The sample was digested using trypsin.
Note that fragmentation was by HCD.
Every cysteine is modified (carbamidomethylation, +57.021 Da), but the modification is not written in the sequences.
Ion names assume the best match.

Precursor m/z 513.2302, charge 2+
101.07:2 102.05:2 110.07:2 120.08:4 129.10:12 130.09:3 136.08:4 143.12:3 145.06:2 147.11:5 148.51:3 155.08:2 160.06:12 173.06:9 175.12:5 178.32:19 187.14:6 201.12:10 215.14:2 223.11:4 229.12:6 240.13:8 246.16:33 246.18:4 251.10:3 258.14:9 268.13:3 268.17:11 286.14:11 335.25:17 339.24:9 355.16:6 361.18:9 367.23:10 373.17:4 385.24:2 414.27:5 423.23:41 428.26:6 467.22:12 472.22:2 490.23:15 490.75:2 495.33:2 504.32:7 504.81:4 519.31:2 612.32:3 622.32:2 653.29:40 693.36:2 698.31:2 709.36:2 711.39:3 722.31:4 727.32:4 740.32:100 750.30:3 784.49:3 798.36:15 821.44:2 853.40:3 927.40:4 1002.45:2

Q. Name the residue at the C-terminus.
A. Arginine, symbol R.

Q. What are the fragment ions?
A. y1 +R = 175.12 | y2 +A = 246.16 | y3 +D = 361.18 | y4 +E = 490.23 | y5 +Y = 653.29 | y6 +S = 740.32 | y7 +L = 853.40 | b2 +DG = 173.06 | b3 +L = 286.14 | b4 +S = 373.17 | y4-18 = 472.22 | y6-18 = 722.31 | b3-18 = 268.13 | b4-18 = 355.16 | a2 = 145.06 | a3 = 258.14 | int LS = 201.12 | int SY-28 = 223.11 | int SY = 251.10 | imm. E = 102.05 | imm. Y = 136.08

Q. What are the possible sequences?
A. DGLSYEDAR
Est. probability: 99%

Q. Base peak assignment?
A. What appears at m/z 740.32 is y6, namely the last 6 residues (SYEDAR), charge 1+.

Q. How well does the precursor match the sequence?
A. Calc. m/z 513.2304, error -0.3 ppm.